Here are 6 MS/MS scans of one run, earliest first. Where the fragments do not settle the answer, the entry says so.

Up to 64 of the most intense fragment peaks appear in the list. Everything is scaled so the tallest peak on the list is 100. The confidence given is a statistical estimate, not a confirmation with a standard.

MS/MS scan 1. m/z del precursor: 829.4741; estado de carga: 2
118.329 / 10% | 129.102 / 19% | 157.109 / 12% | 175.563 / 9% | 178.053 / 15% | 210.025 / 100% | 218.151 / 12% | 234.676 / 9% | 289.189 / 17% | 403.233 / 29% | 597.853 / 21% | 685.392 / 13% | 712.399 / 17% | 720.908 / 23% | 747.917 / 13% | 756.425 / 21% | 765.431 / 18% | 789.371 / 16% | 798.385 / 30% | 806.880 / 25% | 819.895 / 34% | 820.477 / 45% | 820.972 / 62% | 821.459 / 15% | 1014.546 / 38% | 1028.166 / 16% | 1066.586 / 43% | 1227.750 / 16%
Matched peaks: y2 +AK 218.151; y3 +A 289.189; y4 +N 403.233; b10 1014.546; b13++ +KIN 685.392; b14++ +A 720.908; b15++ +A 756.425; y1-H2O 129.102; b14-NH3++ 712.399; b15-NH3++ 747.917; prec-H2O++ 820.477; prec-NH3++ 820.972
Proposed peptide: RPFTGGLGLDKINAAK
Confidence: 90%

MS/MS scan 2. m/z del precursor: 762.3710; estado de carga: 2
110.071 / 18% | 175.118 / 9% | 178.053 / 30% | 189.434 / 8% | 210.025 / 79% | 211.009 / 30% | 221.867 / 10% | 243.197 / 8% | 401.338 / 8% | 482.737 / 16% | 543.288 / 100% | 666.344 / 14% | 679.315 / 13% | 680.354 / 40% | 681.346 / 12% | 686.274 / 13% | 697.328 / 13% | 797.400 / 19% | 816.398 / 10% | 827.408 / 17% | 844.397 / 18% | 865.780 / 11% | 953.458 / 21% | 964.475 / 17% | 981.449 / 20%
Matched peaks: y1 +R 175.118; y5 543.288; y6 +H 680.354; y7 +F 827.408; y8 +H 964.475; y8++ 482.737; b6 697.328; b7 +F 844.397; b8 +H 981.449; b6-H2O 679.315; a7 816.398; a8 953.458; imm H 110.071
Proposed peptide: [-17.0265]-QLYATHFHPPSSR
Confidence: 90%

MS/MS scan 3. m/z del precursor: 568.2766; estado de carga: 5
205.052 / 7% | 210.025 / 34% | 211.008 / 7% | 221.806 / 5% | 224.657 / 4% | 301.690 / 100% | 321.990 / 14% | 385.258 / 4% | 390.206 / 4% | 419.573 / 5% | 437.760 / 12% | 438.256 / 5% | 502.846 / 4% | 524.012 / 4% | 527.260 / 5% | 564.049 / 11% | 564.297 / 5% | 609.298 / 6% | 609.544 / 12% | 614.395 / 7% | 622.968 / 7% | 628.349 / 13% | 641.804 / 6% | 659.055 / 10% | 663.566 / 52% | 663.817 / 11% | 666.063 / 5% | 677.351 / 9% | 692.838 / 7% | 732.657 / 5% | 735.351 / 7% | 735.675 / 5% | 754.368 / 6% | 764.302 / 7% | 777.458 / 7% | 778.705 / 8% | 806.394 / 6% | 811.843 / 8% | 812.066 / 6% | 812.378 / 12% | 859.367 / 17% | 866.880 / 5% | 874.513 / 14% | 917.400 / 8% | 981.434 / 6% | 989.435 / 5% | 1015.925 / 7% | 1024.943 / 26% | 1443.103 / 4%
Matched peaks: y3 +LPR 385.258; y5 +TK 614.395; y6 +Y 777.458; y7 +P 874.513; y7++ 437.760; b16-H2O++ 859.367
Proposed peptide: LGAQREAMDPGEHPMDPMPYTKLPR
Confidence: 60%
Competing matches: something unlisted (confidence 40%)

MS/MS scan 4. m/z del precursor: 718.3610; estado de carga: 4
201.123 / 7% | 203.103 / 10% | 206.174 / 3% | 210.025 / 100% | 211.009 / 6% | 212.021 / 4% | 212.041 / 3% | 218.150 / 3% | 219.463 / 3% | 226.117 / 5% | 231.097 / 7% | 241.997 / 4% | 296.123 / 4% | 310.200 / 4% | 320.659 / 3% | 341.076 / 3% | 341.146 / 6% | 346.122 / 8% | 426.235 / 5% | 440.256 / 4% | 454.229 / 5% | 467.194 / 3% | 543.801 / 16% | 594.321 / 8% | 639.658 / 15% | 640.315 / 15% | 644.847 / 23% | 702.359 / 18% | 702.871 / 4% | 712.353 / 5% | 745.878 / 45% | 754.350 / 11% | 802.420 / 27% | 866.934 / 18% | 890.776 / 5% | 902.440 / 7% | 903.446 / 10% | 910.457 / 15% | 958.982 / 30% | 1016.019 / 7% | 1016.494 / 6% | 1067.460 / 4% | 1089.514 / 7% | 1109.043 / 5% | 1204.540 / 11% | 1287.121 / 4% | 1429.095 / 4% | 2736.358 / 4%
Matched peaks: y9++ 543.801; y10++ +T 594.321; y11++ +T 644.847; y12++ +D 702.359; y13++ +S 745.878; y14++ +L 802.420; y15++ +E 866.934; y16++ +S 910.457; y17++ +P 958.982; y17+++ 639.658; y19++ +WN 1109.043; y22++ +QDL 1287.121; y23+++ +P 890.776; b2 +VT 201.123; b4 +PQ 426.235; internal TT 203.103; internal PQ 226.117; internal PQD 341.146; internal PQDL 454.229; internal PQDLWN 754.350
Proposed peptide: VTPQDLWNPSELSDTTPPSRHSIHR
Confidence: 99%

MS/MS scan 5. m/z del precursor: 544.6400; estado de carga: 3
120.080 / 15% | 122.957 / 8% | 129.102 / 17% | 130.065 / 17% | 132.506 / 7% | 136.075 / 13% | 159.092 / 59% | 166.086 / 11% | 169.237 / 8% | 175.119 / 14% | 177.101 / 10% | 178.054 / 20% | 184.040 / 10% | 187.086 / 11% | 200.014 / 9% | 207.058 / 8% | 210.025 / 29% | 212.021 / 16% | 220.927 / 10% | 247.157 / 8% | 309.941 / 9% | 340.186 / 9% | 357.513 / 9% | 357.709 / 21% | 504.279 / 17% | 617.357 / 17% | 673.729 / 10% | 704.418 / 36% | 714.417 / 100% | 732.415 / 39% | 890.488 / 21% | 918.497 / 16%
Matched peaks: y1 +R 175.119; y4 +ESL 504.279; y5 +L 617.357; y6 +P 714.417; y6++ 357.709; b8 732.415; b9 +W 918.497; a8 704.418; internal PLE 340.186; imm W 159.092
Proposed peptide: RPPVPGGAWPLESLR
Confidence: 90%

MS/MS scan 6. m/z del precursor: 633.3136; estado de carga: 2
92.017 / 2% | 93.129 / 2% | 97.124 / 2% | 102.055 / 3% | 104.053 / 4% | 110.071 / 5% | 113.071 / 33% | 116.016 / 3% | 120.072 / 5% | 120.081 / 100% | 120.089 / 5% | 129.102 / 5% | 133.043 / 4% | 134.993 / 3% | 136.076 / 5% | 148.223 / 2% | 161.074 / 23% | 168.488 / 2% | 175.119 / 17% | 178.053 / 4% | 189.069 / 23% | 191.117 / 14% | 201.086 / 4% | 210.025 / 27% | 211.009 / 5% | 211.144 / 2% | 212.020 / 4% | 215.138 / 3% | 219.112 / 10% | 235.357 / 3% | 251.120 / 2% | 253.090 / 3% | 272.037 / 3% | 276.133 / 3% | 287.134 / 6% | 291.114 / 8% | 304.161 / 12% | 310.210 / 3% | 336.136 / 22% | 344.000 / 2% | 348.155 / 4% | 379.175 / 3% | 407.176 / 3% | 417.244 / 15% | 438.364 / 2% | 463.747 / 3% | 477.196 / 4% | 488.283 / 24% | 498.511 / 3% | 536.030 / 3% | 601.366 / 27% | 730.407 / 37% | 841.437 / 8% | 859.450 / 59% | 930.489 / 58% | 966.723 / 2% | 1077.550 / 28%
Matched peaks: y1 +R 175.119; y2 +E 304.161; y3 +I 417.244; y4 +A 488.283; y5 +L 601.366; y6 +E 730.407; y7 +E 859.450; y8 +A 930.489; y9 +F 1077.550; b2 +GM 189.069; b3 +F 336.136; b4 +A 407.176; y2-NH3 287.134; y7-H2O 841.437; a2 161.074; internal FA-CO 191.117; internal AE 201.086; internal FA 219.112; internal FAE 348.155; internal FAEE 477.196; imm E 102.055; imm M 104.053; imm F 120.081
Proposed peptide: GMFAEELAIER
Confidence: 99%

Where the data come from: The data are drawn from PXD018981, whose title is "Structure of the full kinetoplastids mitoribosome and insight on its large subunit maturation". Species listed for the study: Leishmania tarentolae and Trypanosoma cruzi cruzi. Peptides were generated by digestion with trypsin. Instrument = Q Exactive.